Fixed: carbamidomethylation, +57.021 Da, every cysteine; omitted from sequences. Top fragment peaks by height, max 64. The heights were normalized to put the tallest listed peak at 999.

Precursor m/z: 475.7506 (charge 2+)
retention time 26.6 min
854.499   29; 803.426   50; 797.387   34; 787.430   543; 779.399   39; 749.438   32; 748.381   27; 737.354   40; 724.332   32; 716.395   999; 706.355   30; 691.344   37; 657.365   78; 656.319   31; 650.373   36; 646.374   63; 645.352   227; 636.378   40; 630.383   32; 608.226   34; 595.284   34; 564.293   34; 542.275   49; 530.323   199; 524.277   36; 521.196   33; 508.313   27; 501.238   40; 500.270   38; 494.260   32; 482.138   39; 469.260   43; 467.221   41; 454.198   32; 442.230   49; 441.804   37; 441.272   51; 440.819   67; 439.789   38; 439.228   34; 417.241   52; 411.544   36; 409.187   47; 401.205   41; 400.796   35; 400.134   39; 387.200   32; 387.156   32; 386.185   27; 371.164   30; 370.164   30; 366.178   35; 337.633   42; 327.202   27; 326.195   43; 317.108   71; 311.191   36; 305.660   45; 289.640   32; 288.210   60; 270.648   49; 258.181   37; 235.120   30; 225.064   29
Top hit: YAADIEIR
P(correct): 0.99
Modifications: none
Molecular formula: C42H67N11O14
Calculated mass: 949.4869 Da
Error: -0.3 ppm
Cleavages seen: 5 of 7
Protein match: 2-hydroxychromene-2-carboxylate isomerase (CCNA_01229, A0A0H3C6V0)
Residues: 73-80
Observed mass: 949.487 Da
Order taken from the database: E6-R8
Assigned peaks:
y3: 417.241
y4: 530.323
y5: 645.352
y6: 716.395
y7: 787.430

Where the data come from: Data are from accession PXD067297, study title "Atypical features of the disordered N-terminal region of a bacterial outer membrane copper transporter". The origin of the sample is Caulobacter vibrioides NA1000. Recorded for this sample: strain: NA1000; medium: PYE. The peptides result from digestion with trypsin. Acquisition was done on timsTOF Pro.